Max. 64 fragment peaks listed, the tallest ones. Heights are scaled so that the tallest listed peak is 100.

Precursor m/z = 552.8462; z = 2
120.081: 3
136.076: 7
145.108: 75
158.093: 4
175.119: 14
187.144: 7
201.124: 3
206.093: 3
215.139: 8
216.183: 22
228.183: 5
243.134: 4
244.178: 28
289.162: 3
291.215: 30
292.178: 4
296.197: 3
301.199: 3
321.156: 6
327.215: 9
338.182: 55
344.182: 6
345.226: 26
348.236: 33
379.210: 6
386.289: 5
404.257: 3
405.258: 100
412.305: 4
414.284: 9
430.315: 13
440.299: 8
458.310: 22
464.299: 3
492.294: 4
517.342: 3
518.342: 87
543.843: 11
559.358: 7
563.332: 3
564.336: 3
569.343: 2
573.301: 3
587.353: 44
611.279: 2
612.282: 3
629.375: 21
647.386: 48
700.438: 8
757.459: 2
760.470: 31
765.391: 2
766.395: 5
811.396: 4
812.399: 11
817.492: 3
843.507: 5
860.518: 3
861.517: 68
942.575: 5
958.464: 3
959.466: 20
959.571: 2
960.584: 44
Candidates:
- [+144.1021]-VTLELGGK[+144.1021] [0.99]
Modifications: an iTRAQ 4-plex tag on the N-terminus and an iTRAQ 4-plex tag on K8
Chemical formula: C44[13C]6H89N11[15N]2O14
Monoisotopic mass: 1103.6794 Da
Share of listed intensity explained: 73%
Cleavages seen: 7 of 7
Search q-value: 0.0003
Measured neutral mass: 1103.678 Da
Order not fixed by the main ion series: none
Explained peaks:
291.215,y1
348.236,y2
405.258,y3
518.342,y4
647.386,y5
760.470,y6
861.517,y7
244.178,b1
345.226,b2
458.310,b3
587.353,b4
700.438,b5
757.459,b6
629.375,y5-H2O
843.507,y7-H2O
327.215,b2-H2O
440.299,b3-H2O
569.343,b4-H2O
216.183,a1
430.315,a3
559.358,a4
543.843,precursor-H2O 2+
187.144,TL-CO internal
215.139,TL internal
243.134,LE internal
344.182,TLE internal
145.108,cleaved tag

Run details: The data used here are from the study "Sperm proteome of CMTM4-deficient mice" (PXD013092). Sample: Mus musculus. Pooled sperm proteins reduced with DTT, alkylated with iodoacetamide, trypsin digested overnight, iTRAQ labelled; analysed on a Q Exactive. Experimental condition: material: sperm; itraq mix: Cmtm4 knockout and wild type. Proteins were subjected to digestion with trypsin. These spectra were measured on Q Exactive.